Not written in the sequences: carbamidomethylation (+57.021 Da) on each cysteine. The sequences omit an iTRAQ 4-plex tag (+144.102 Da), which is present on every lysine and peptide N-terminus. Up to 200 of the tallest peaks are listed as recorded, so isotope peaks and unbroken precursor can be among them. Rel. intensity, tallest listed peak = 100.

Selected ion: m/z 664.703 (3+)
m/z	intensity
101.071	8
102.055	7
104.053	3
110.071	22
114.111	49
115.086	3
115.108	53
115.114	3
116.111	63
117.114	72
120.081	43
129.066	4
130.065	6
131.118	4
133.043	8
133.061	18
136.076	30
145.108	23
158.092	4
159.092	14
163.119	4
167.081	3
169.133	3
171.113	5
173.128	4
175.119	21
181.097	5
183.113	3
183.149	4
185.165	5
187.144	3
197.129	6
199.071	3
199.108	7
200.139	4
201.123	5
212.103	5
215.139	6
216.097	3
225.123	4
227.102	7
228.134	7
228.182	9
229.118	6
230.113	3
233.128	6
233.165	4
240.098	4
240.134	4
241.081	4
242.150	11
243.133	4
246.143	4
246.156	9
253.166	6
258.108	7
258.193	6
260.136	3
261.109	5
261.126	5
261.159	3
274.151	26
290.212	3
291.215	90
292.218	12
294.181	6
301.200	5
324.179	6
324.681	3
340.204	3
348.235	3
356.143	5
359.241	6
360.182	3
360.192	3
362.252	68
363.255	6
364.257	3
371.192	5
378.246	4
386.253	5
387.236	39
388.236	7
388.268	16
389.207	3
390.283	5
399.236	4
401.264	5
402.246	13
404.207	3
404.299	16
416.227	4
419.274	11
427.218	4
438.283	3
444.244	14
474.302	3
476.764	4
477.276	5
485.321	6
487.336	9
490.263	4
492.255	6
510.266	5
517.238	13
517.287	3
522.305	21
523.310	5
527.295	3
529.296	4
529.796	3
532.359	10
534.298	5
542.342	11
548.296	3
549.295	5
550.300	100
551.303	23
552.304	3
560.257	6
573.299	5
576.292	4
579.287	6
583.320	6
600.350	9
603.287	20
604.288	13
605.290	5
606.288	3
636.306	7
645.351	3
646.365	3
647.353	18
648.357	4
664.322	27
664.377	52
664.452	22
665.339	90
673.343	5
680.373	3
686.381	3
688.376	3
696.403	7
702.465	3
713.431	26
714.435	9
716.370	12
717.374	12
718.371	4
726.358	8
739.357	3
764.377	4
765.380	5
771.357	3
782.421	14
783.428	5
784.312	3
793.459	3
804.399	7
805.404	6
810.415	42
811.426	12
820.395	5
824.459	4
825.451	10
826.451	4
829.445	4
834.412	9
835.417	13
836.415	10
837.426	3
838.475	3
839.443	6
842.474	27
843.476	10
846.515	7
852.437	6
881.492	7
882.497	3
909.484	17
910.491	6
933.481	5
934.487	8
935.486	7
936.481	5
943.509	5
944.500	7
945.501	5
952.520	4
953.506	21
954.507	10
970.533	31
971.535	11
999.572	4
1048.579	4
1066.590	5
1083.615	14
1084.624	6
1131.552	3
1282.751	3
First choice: EIYPYVIQELRPTLN
Assignment confidence: 99%
PTMs: only the fixed ones; Calculated monoisotopic mass: 1991.0850 Da; Explained intensity: 44%; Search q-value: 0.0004; Protein: Cytochrome c oxidase subunit 5A, mitochondrial (Cox5a, P12787); Organism: Mus musculus; Order taken from the database: P12-T13
Peak assignments:
b3 550.30
reporter ion 117.11
reporter ion 116.11
reporter ion 115.11
reporter ion 114.11
b5 810.42
b2 387.24
y8 970.53
imm(Y) 136.08
y7 842.47
y6 713.43
b1 274.15
intact tag 145.11
b3 13C 551.30
a3 522.31
y8-17 953.51
b4 647.35
y1 133.06
b6 909.48
y4 444.24
y9 1083.62
a5 782.42
y8 13C 971.54
y8-17 13C 954.51
y7-17 825.45
y7 13C 843.48
y5 600.35
y6 13C 714.44
a1 246.16
imm(Q) 101.07
y6-17 696.40
a6 881.49
b2 13C 388.24
imm(E) 102.06
y2-18 228.13
y9 13C 1084.62
a2 359.24
y5-17 583.32
b6 13C 910.49
y2-17 229.12
internal IQE 371.19
a3 13C 523.31
a5 13C 783.43
y9-17 1066.59
y8-18^2+ 476.76
y7-17 13C 826.45
internal ELR 399.24
y4-17 427.22
y2 246.14
y8-18 952.52
y7-18 824.46
b4 13C 648.36
internal QELR 527.30
reporter ion 115.11
a6 13C 882.50
b3 13C2 552.30
internal PYV 360.19

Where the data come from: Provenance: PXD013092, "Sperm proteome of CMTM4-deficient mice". Sample species: Mus musculus. The sample: material: sperm; itraq mix: Cmtm4 knockout and wild type. Digestion enzyme: trypsin. The spectra were recorded on Q Exactive.